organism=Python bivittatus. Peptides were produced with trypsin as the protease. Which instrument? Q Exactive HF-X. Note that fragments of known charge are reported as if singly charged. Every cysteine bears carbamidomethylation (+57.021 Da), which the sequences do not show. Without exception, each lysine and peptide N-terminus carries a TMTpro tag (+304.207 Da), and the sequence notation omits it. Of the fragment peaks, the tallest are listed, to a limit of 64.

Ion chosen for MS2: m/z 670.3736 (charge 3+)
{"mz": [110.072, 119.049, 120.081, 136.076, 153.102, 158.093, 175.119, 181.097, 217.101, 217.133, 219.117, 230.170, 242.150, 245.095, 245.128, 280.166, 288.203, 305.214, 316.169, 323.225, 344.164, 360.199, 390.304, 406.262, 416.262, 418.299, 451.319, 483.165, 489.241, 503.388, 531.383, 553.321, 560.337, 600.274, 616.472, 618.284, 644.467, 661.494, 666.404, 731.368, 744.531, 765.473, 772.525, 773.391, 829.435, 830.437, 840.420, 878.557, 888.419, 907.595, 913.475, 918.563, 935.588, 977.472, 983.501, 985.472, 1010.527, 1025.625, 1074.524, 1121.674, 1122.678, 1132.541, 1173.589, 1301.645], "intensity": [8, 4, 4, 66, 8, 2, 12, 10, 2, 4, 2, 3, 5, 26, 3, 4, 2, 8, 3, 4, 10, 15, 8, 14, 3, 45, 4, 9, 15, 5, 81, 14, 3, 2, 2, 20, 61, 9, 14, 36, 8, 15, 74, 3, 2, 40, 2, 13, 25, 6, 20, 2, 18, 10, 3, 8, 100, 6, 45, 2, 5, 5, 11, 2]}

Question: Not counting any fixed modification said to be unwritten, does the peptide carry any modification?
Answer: Yes. To be listed: oxidation on M7.

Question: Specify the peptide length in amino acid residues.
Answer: 14 residues.

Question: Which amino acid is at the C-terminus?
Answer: R, arginine.

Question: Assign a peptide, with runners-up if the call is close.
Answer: LILQYPM[Oxidation]VLEEGQR
Reliability: firm

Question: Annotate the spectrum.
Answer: 1010.527 (y9-CH4SO+), 531.383 (b2+), 772.525 (b4+), 136.076 (Imm-Y), 644.467 (b3+), 418.299 (b1+), 1074.524 (y9+), 830.437 (y7+), 731.368 (y6+), 245.095 (internal PM[Oxidation]), 618.284 (y5+), 913.475 (y8-CH4SO+), 935.588 (b5+), 489.241 (y4+), 360.199 (y3+), 175.119 (y1+), 1173.589 (y10-CH4SO+), 977.472 (y8+), 344.164 (internal PM[Oxidation]V), 390.304 (a1+), 744.531 (a4+), 305.214 (whole tag), 907.595 (a5+), 242.150 (internal LQ), 503.388 (a2+), 616.472 (a3+), 158.093 (y1-NH3+), 600.274 (y5-H2O+), 918.563 (b5-NH3+), 1301.645 (y11-CH4SO+), 217.101 (internal PM[Oxidation]-CO)

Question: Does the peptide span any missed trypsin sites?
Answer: Zero missed sites.

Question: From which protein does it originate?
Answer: Elongation factor Tu (TUFM, A0A9F2NV72), residues 416 to 429.

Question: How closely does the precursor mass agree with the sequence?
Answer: Compared with the calculated m/z (670.3735), the error amounts to +0.1 ppm.

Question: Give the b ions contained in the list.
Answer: b1, b2, b3, b4 and b5.